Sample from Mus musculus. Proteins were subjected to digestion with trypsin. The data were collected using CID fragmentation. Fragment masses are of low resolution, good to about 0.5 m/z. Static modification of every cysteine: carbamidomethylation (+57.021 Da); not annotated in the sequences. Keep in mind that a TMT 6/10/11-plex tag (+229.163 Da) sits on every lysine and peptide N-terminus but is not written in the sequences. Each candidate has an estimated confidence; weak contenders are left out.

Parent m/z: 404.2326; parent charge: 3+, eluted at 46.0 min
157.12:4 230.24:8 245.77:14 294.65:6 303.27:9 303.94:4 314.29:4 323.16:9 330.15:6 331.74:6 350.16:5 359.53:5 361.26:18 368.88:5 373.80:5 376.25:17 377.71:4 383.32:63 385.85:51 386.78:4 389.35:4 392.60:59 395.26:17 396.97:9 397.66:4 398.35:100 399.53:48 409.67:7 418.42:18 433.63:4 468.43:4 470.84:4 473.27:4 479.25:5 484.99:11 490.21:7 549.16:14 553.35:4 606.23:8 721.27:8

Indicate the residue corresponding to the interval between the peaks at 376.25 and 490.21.
The step is 113.96; asparagine (N) has residue mass 114.04 and matches it.

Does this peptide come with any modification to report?
None.

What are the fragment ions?
mz,ion
376.25,y1 +K
490.21,y2 +N
245.77,y2 2+
303.27,y3 2+ +D
331.74,y4 2+ +G
549.16,b3 +ATF
606.23,b4 +G
721.27,b5 +D
361.26,b5 2+
418.42,b6 2+ +N
473.27,y2-NH3
323.16,y4-NH3 2+ or y4-H2O 2+
398.35,p-H2O 3+

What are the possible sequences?
ATFGDNK
Probability: 0.95